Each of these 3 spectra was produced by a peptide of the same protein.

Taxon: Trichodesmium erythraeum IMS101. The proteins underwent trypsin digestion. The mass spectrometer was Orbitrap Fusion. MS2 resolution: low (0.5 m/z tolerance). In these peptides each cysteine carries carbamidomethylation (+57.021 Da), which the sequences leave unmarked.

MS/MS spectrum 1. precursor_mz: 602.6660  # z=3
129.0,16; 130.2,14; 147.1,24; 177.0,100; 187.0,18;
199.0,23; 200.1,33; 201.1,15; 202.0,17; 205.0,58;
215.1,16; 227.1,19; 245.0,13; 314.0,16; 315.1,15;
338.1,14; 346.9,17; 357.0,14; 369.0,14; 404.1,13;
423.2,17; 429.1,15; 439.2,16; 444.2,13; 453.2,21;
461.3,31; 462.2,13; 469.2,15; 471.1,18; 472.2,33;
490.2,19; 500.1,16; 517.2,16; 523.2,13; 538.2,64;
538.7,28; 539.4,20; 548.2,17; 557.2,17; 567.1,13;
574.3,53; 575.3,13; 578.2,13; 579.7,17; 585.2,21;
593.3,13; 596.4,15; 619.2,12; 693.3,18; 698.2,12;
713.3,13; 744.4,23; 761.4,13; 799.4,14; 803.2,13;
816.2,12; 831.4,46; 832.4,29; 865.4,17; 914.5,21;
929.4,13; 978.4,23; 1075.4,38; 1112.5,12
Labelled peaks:
147.1 → y1
461.3 → y4
574.3 → y5
744.4 → y7
831.4 → y8
978.4 → y9
490.2 → y9++
1075.4 → y10
538.2 → y10++
205.0 → b2
404.1 → b4
517.2 → b5
444.2 → y4-NH3
557.2 → y5-NH3
187.0 → b2-H2O
500.1 → b5-NH3
177.0 → a2
462.2 → y4 iso1
575.3 → y5 iso1
832.4 → y8 iso1
Proposed peptides:
#1 GFAQLLTPM(ox)SGILSNIK, secure, 99%

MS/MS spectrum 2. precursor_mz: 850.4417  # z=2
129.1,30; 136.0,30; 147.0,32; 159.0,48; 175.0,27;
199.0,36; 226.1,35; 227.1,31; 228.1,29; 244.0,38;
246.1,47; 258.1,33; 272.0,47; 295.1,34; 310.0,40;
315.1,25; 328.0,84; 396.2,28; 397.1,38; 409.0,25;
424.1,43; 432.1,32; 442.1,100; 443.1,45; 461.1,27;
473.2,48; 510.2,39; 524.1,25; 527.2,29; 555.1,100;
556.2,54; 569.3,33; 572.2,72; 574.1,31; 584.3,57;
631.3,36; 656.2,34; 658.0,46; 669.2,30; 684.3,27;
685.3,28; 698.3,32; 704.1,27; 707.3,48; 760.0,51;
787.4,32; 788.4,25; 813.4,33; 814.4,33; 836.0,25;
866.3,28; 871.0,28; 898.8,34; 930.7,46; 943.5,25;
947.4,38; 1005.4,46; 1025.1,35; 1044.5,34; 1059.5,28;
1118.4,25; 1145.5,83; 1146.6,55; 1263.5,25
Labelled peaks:
147.0 → y1
246.1 → y2
473.2 → y4
572.2 → y5
685.3 → y6
814.4 → y7
943.5 → y8
1044.5 → y9
1145.5 → y10
199.0 → b2
328.0 → b3
442.1 → b4
555.1 → b5
656.2 → b6
310.0 → b3-H2O
424.1 → b4-H2O
527.2 → a5
1146.6 → y10 iso1
Proposed peptides:
#1 (pyro)-QSENITTEELVNIVK, secure, 99%

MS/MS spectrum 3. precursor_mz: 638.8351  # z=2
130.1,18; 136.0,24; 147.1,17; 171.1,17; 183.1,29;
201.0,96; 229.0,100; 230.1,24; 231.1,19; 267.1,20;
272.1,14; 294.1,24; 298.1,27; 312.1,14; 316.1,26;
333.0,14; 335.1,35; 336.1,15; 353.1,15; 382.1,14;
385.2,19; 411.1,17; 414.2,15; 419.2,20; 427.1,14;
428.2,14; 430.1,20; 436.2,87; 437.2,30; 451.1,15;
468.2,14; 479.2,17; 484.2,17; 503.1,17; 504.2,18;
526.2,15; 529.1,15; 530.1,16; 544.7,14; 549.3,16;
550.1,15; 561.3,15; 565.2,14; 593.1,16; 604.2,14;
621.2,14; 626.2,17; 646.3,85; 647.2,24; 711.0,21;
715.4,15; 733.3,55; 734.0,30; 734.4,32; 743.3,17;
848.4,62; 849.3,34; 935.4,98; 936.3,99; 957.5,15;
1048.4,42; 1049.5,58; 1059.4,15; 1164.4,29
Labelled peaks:
147.1 → y1
335.1 → y3
436.2 → y4
549.3 → y5
646.3 → y6
733.3 → y7
848.4 → y8
935.4 → y9
468.2 → y9++
1048.4 → y10
229.0 → b2
411.1 → b4-H2O
526.2 → b5-H2O
201.0 → a2
437.2 → y4 iso1
647.2 → y6 iso1
849.3 → y8 iso1
Proposed peptides:
#1 LDLSDSPITSTK, secure, 99%

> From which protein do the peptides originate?
Ycf66-like protein (Tery_3901, Q10XT8).

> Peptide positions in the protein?
LDLSDSPITSTK (123-134), QSENITTEELVNIVK (135-149), GFAQLLTPMSGILSNIK (210-226).

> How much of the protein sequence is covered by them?
44 of its 382 residues (12%).